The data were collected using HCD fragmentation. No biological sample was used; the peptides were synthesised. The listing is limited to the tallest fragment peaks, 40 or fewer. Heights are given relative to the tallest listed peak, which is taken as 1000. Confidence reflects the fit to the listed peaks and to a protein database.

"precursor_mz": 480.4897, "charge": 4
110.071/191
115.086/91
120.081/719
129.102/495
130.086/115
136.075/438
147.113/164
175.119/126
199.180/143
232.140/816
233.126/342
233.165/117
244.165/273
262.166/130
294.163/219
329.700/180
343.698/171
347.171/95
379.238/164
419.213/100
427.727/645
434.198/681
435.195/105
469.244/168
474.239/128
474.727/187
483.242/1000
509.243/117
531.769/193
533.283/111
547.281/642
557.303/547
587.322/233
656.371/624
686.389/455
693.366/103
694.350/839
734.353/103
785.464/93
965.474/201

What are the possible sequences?
ADKGHIASGQPYFISDGR
Posterior probability: 99%
Next best: none found

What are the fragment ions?
ion	m/z
b(10)²⁺	483.242
y(6)	694.350
y(2)	232.140
imm(F)	120.081
y(4)	434.198
y(5)	547.281
imm(Y)	136.075
b(10)	965.474
b(11)²⁺	531.769
imm(H)	110.071
b(10)-NH3²⁺	474.727
b(10)-H2O²⁺	474.239
y(1)	175.119
b(5)	509.243
b(7)	693.366
b(9)²⁺	419.213

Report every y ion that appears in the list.
y1, y2, y4, y5 and y6.

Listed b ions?
b5, b7, b9, b10 and b11.

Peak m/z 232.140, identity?
For m/z 232.140, the assignment is y(2): the last 2 residues (GR), charge 1+.

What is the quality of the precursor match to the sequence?
Theory gives m/z 480.4906; the error is then -1.9 ppm.